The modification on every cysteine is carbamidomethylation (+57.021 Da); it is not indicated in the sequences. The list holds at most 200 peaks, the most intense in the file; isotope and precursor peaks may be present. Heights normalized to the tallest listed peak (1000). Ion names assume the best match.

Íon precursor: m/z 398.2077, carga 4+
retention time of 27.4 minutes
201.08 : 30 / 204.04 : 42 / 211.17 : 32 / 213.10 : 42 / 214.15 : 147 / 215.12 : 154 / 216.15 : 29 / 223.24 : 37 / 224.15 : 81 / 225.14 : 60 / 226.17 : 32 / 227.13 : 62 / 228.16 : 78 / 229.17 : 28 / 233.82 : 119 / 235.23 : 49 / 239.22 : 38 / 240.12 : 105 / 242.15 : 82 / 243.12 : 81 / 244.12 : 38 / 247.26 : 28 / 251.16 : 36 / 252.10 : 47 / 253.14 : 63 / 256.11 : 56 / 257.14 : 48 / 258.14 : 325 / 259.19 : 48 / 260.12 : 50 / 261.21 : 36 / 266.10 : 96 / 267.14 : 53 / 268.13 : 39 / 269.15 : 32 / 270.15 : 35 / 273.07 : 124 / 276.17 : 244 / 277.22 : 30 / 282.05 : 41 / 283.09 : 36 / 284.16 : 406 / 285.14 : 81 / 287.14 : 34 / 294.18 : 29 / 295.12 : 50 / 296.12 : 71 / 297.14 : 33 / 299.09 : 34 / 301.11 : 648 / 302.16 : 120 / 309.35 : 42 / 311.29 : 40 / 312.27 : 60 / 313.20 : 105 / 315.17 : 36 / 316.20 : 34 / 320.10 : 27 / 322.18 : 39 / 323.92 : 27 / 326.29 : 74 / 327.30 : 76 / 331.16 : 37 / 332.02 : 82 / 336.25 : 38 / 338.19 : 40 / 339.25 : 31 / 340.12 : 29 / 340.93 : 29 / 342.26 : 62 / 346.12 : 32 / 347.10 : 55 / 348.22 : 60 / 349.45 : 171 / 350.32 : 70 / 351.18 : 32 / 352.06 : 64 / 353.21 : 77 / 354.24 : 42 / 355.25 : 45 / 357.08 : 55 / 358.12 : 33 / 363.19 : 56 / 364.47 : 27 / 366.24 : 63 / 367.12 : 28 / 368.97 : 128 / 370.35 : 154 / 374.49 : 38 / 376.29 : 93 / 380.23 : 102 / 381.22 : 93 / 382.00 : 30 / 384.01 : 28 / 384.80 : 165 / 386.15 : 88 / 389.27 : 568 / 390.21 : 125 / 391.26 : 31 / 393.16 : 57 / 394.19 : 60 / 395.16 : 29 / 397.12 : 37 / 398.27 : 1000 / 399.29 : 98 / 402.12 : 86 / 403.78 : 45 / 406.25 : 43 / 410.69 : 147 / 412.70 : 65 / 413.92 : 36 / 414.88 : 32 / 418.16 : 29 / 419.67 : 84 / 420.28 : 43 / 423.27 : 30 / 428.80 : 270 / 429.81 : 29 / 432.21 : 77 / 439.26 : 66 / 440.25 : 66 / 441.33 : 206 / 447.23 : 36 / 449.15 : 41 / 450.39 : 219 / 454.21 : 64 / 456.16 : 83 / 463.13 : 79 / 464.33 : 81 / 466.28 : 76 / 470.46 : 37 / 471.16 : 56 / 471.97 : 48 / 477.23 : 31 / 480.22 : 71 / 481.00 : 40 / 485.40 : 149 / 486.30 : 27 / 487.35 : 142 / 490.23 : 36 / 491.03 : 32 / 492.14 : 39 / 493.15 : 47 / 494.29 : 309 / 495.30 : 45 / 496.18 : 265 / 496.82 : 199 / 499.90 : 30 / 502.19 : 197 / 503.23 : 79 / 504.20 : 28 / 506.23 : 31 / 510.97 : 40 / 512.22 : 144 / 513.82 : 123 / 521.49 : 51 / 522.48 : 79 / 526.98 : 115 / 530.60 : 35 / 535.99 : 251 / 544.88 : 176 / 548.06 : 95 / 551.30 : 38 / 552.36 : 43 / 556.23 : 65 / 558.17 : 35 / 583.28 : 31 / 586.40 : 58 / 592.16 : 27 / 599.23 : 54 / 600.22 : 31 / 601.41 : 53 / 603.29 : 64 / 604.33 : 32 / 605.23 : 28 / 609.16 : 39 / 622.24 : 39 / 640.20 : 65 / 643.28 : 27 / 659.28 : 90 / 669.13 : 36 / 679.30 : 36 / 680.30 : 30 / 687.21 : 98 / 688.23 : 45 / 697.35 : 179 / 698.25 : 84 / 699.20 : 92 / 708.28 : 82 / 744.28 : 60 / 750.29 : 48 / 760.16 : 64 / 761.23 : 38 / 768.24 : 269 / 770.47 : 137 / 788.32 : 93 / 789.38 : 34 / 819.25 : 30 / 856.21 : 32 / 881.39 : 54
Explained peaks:
276.17 y2
301.11 b2
389.27 y3
390.21 y3 iso1
402.12 b3
428.80 b8^2
494.29 b9^2
502.19 y4
503.23 y4 iso1
535.99 b10-H2O^2
544.88 b10^2
601.41 b11^2
603.29 y5
604.33 y5 iso1
Peptide matches:
- YHTSGRPGMTLLEK - 0.99
PTMs: none
Mass error: -0.9 ppm
Intensity explained: 19%
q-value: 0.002
From protein: Bis(5'-nucleosyl)-tetraphosphatase, symmetrical (yqeK, P54456)
Protein's organism: Bacillus subtilis
Measured neutral mass: 1588.802 Da
Order not fixed by the main ion series: Y1-H2, S4-G8, E13-K14

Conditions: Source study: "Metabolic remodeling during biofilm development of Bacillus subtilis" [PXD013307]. Sample organism: Bacillus subtilis subsp. subtilis NCIB 3610 = ATCC 6051 = DSM 10. Proteolysis: trypsin. Spectra were acquired by HCD fragmentation. MS2 resolution: low (0.5 m/z tolerance).